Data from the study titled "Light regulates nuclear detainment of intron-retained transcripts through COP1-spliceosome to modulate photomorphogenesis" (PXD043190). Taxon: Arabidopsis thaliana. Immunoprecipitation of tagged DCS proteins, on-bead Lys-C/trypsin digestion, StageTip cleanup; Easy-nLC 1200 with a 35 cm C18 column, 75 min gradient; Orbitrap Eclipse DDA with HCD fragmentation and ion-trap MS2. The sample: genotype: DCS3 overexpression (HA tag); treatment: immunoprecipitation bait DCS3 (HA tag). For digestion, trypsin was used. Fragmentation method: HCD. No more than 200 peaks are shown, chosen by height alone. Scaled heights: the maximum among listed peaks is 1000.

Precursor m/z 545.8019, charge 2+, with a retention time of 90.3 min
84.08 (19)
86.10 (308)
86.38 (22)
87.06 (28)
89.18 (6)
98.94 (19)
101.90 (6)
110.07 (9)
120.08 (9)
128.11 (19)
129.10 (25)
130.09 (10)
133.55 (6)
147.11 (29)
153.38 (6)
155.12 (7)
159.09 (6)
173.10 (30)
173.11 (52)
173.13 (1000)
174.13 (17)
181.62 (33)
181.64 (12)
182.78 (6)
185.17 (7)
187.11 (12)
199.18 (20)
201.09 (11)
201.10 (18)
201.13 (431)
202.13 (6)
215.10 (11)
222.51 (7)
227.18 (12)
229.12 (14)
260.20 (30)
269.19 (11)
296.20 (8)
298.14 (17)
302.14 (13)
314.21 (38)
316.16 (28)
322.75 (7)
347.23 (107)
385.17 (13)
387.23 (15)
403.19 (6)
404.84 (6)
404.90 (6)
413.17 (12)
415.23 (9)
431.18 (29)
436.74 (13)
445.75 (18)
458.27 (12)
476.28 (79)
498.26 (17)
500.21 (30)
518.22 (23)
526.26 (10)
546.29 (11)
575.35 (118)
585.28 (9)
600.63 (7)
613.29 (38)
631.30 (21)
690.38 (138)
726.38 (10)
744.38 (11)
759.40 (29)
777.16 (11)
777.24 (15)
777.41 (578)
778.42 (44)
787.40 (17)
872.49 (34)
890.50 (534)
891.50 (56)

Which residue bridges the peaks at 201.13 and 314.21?
A residue mass of 113.08, that of leucine or isoleucine (L/I), matches the observed gap of 113.08.

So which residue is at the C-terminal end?
Lysine, K.

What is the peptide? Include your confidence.
SLLSDVESLK
Confidence: 0.99

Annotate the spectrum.
y1	147.11
y2	260.20
y3	347.23
y4	476.28
y5	575.35
y6	690.38
y7	777.41
y8	890.50
y8²⁺	445.75
b2	201.13
b3	314.21
b7	744.38
y1-H2O	129.10
y1-NH3	130.09
y4-H2O	458.27
y7-H2O	759.40
y8-H2O	872.49
y8-H2O²⁺	436.74
b3-H2O	296.20
b5-H2O	498.26
b7-H2O	726.38
a2	173.13
int. DV-CO	187.11
int. LL-CO	199.18
int. DV	215.10
int. LL	227.18
int. VE	229.12
int. LSD-H2O	298.14
int. SDV	302.14
int. LSD	316.16
int. LSDV	415.23
int. SDVE	431.18
imm K-NH3	84.08
imm L/I	86.10
a2 M+1	174.13
b2 M+1	202.13
y7 M+1	778.42
y8 M+1	891.50

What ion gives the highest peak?
mz=173.13; ion=a2; description=the first 2 residues (SL), charge 1+, minus CO